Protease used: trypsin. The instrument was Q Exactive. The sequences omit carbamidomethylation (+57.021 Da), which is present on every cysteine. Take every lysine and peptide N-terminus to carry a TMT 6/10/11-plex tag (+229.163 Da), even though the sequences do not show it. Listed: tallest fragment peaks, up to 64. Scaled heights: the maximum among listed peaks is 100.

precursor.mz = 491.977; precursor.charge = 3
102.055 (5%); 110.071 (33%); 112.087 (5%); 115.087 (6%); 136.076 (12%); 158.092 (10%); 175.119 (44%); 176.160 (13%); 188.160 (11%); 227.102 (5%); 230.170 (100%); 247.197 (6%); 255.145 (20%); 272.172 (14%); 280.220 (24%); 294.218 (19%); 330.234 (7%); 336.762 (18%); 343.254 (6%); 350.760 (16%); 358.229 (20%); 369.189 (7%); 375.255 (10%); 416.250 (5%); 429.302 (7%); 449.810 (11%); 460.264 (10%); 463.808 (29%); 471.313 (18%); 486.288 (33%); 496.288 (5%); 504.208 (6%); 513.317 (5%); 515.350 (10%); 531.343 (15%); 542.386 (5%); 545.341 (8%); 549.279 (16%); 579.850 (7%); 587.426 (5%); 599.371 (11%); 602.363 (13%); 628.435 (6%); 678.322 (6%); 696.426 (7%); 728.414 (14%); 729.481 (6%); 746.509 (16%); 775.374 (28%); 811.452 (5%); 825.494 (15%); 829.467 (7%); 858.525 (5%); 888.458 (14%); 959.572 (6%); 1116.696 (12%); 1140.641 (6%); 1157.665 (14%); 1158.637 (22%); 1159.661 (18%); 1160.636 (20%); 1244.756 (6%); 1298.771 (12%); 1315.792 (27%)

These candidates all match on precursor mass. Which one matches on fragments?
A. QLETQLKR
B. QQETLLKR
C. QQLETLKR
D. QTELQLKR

Choice C, QQLETLKR. Looking at matched b and y ions, we get 5 for A, 5 for B, 8 for C and 4 for D.

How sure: secure
Assigned peaks: 102.055 (imm E); 112.087 (imm R-NH3); 158.092 (y1-NH3); 175.119 (y1); 230.170 (tag ion); 330.234 (a1); 358.229 (b1); 486.288 (b2); 515.350 (y2-NH3); 599.371 (b3); 628.435 (y3-NH3); 728.414 (b4); 729.481 (y4-NH3); 746.509 (y4); 811.452 (b5-H2O); 829.467 (b5); 858.525 (y5-NH3); 1116.696 (y7)